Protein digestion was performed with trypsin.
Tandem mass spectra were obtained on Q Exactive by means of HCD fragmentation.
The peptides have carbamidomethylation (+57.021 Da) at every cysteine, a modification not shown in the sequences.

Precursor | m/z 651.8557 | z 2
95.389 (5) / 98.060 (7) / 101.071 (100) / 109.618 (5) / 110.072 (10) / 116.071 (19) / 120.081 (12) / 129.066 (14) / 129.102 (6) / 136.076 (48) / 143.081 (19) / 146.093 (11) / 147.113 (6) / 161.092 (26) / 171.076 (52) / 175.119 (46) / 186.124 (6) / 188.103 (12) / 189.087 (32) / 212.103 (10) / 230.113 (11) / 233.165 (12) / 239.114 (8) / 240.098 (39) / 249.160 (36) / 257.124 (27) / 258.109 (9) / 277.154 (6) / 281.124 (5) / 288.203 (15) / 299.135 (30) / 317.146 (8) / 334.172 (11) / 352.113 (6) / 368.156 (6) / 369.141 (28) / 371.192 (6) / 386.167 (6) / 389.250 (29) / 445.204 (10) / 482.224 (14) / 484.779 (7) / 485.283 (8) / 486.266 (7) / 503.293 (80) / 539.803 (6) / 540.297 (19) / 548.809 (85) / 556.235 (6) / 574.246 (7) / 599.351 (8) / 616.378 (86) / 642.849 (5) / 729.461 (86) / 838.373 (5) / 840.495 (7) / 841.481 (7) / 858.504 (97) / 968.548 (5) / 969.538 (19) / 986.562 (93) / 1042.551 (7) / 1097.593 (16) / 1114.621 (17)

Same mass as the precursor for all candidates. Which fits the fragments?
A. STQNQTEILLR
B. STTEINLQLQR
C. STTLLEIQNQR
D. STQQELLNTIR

It is D, STQQELLNTIR.

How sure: 99%
Ion assignments: 175.119 is y1; 288.203 is y2; 389.250 is y3; 503.293 is y4; 616.378 is y5; 729.461 is y6; 858.504 is y7; 986.562 is y8; 1114.621 is y9; 189.087 is b2; 317.146 is b3; 445.204 is b4; 574.246 is b5; 485.283 is y4-H2O; 486.266 is y4-NH3; 599.351 is y5-NH3; 840.495 is y7-H2O; 841.481 is y7-NH3; 968.548 is y8-H2O; 969.538 is y8-NH3; 484.779 is y8-H2O^2+; 1097.593 is y9-NH3; 548.809 is y9-H2O^2+; 171.076 is b2-H2O; 299.135 is b3-H2O; 556.235 is b5-H2O; 161.092 is a2; 642.849 is precursor-H2O^2+; 212.103 is int(TQ-H2O); 230.113 is int(TQ); 240.098 is int(QE-H2O); 257.124 is int(QQ); 258.109 is int(QE); 368.156 is int(QQE-H2O); 371.192 is int(QEL); 386.167 is int(QQE); 101.071 is imm Q